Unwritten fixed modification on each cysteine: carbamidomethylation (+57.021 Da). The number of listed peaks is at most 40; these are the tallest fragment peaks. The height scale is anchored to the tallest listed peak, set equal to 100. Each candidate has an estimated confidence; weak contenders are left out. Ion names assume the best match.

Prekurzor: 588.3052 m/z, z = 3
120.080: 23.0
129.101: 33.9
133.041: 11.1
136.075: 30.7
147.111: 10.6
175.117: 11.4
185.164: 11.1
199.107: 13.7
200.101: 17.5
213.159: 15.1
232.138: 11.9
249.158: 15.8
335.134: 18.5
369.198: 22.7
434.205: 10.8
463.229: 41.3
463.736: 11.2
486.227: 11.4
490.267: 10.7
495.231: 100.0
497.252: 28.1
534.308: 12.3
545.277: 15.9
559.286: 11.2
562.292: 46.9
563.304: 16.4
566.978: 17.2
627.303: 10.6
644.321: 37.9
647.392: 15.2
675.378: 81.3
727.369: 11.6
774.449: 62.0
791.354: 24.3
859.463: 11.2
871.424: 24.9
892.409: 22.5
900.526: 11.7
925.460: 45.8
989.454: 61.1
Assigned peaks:
* 120.080 = Imm-F
* 136.075 = Imm-Y
* 175.117 = y1
* 185.164 = internal VL-CO
* 199.107 = internal PT
* 213.159 = internal VL
* 232.138 = y2
* 335.134 = internal GNY
* 369.198 = y3
* 463.229 = b4
* 486.227 = y8-H2O++
* 495.231 = y8++
* 497.252 = y4
* 562.292 = b5
* 627.303 = y5-NH3
* 644.321 = y5
* 675.378 = b6
* 774.449 = b7
* 791.354 = y6
* 892.409 = y7
* 925.460 = y8-CH4SO
* 989.454 = y8
Match: KGNYVLVPTM(+15.99)FQHGR (confidence 0.99)
Molecular formula: C79H123N23O21S | Calculated mass: 1761.8985 Da | Mass error: -2.7 ppm | Intensity explained: 73% | Source protein: Calpain-6 (CAPN6, Q9Y6Q1)

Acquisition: Sample origin: Homo sapiens. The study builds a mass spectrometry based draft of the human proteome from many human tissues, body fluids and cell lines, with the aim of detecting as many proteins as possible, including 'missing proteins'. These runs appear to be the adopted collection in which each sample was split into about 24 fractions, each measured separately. Enzyme: trypsin. Fragmentation type: HCD.